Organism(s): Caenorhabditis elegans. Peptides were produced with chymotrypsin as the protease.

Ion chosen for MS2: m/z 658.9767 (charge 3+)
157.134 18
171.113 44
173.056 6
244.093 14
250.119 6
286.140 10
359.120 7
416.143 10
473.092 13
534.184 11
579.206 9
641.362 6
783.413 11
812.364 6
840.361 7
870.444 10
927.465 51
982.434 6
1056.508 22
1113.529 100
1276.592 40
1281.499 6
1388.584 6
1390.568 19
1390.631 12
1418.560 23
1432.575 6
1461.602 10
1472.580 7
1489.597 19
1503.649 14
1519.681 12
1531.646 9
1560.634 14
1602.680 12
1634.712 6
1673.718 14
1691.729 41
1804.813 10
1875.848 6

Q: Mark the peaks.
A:
* 783.41 = y7
* 870.44 = y8 +S
* 927.47 = y9 +G
* 1056.51 = y10 +E
* 1113.53 = y11 +G
* 1276.59 = y12 +Y
* 1390.63 = y13 +N
* 1519.68 = y14 +E
* 1634.71 = y15 +D
* 1691.73 = y16 +G
* 1804.81 = y17 +I
* 1875.85 = y18 +A
* 171.11 = b2 +VA
* 1673.72 = y16-H2O
* 173.06 = internal GD
* 244.09 = internal EN
* 286.14 = internal IGD
* 359.12 = internal DEN
* 416.14 = internal GDEN

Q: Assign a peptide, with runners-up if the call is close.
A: VAIGDENYGEGSSREHAAL (prob. 99%)

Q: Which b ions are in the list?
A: b2.

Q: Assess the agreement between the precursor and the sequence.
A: Calculated m/z: 658.9766; error: +0.2 ppm.

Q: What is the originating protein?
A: Probable aconitate hydratase, mitochondrial (aco-2, P34455), residues 652 to 670.

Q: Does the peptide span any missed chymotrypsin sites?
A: The enzyme failed to cut after Y8, giving a count of 1.